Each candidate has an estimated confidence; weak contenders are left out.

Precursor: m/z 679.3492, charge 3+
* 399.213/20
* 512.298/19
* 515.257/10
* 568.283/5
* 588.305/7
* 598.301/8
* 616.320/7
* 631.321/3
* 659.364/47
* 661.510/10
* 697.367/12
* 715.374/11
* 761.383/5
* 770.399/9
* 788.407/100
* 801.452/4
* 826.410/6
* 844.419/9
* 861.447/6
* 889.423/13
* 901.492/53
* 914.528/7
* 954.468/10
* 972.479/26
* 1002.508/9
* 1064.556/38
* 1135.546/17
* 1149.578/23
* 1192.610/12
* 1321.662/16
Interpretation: (pyro)-QKQFTVEQYIEFLSHR [0.99]
Modified residues: cyclisation to pyroglutamate on the N-terminus
Monoisotopic mass: 2035.0163 Da
Matched intensity: 86%
Bond coverage: 10 of 15
Neutral mass: 2035.026 Da
Marked peaks: 399.213 is y3, 512.298 is y4, 515.257 is b4, 568.283 is b9^2, 588.305 is y9-NH3^2, 598.301 is b5-H2O, 616.320 is b5, 659.364 is y5, 697.367 is b6-H2O, 715.374 is b6, 761.383 is y12^2, 770.399 is y6-H2O, 788.407 is y6, 826.410 is b7-H2O, 844.419 is b7, 901.492 is y7, 954.468 is b8-H2O, 972.479 is b8, 1064.556 is y8, 1135.546 is b9, 1192.610 is y9, 1321.662 is y10

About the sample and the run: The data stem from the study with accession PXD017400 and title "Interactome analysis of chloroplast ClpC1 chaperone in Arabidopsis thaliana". The sample was obtained from Arabidopsis thaliana. Sample details: material: rosette leaf, StrepTactin affinity eluate. The peptides result from digestion with trypsin. The mass spectrometer was Q Exactive.